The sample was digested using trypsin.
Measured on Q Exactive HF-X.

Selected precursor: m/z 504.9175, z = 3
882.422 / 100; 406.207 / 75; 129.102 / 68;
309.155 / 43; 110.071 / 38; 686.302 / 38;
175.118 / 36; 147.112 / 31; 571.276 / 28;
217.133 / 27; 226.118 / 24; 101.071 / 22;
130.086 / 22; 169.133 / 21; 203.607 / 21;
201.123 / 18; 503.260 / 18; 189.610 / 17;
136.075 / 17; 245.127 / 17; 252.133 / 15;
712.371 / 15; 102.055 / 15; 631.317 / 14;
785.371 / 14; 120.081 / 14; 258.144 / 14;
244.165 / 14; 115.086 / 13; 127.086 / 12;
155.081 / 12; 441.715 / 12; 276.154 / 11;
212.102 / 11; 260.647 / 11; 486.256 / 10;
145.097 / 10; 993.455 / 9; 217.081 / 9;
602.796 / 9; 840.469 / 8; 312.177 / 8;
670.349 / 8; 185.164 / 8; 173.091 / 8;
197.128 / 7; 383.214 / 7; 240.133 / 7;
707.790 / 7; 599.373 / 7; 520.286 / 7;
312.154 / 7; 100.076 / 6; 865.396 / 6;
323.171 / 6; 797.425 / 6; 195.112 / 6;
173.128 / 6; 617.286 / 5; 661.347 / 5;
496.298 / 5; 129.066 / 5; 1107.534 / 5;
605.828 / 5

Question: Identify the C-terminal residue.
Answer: It is arginine (R).

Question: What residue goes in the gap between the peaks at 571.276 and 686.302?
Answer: Delta = 115.026; match: aspartate (D) (residue mass 115.027).

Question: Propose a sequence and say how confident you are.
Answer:
#1 PGGPPPQPVDMQHR (confident, 99%)

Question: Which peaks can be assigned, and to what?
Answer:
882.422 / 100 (y7); 406.207 / 75 (b5); 129.102 / 68 (unknown);
309.155 / 43 (b4); 110.071 / 38 (immonium H); 686.302 / 38 (y5);
175.118 / 36 (y1); 147.112 / 31 (unknown); 571.276 / 28 (y4);
217.133 / 27 (unknown); 226.118 / 24 (int PQ); 101.071 / 22 (immonium Q);
130.086 / 22 (unknown); 169.133 / 21 (int PV-28); 203.607 / 21 (unknown);
201.123 / 18 (unknown); 503.260 / 18 (b6); 189.610 / 17 (unknown);
136.075 / 17 (unknown); 245.127 / 17 (unknown); 252.133 / 15 (int GPP);
712.371 / 15 (unknown); 102.055 / 15 (unknown); 631.317 / 14 (b7);
785.371 / 14 (y6); 120.081 / 14 (unknown); 258.144 / 14 (unknown);
244.165 / 14 (unknown); 115.086 / 13 (unknown); 127.086 / 12 (a2);
155.081 / 12 (b2); 441.715 / 12 (y7^2); 276.154 / 11 (unknown);
212.102 / 11 (b3); 260.647 / 11 (unknown); 486.256 / 10 (unknown);
145.097 / 10 (unknown); 993.455 / 9 (y8-17); 217.081 / 9 (unknown);
602.796 / 9 (y10^2); 840.469 / 8 (unknown); 312.177 / 8 (y2);
670.349 / 8 (unknown); 185.164 / 8 (unknown); 173.091 / 8 (unknown);
197.128 / 7 (int PV); 383.214 / 7 (unknown); 240.133 / 7 (unknown);
707.790 / 7 (unknown); 599.373 / 7 (unknown); 520.286 / 7 (unknown);
312.154 / 7 (int PVD); 100.076 / 6 (unknown); 865.396 / 6 (y7-17);
323.171 / 6 (int PPQ); 797.425 / 6 (unknown); 195.112 / 6 (int PP);
173.128 / 6 (unknown); 617.286 / 5 (unknown); 661.347 / 5 (unknown);
496.298 / 5 (unknown); 129.066 / 5 (unknown); 1107.534 / 5 (y9);
605.828 / 5 (unknown)